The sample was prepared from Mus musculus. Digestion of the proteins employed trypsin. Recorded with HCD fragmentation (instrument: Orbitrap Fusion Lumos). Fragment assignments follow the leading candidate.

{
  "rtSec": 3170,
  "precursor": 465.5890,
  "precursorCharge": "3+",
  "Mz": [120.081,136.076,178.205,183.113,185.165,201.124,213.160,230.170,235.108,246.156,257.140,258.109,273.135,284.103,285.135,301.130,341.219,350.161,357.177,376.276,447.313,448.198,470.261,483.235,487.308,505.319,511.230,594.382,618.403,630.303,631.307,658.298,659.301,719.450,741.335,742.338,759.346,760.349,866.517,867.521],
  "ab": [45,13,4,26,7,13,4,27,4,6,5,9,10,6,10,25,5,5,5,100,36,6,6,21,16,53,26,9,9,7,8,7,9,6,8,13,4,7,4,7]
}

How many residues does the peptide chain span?
The peptide has 9 residues.

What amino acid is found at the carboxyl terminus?
K, lysine.

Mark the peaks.
y1 at 376.276; y2 at 505.319; imm(F) at 120.081; intact tag at 230.170; b4-18 at 511.230; internal YH at 301.130; y2-18 at 487.308; a2 at 201.124; imm(Y) at 136.076; internal YH-28 at 273.135; internal HF at 285.135; y3 at 618.403; b5-18 at 658.298; y4 at 719.450; internal YHF at 448.198; internal HF-28 at 257.140; y5 at 866.517; b6-18 at 759.346

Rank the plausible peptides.
EVYHFTLEK[TMT6plex] - almost certain

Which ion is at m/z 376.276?
Peak at m/z 376.276, assigned y1: the last residue (K), charge 1+.

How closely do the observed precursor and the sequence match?
The expected m/z is 465.5888, making the error +0.5 ppm.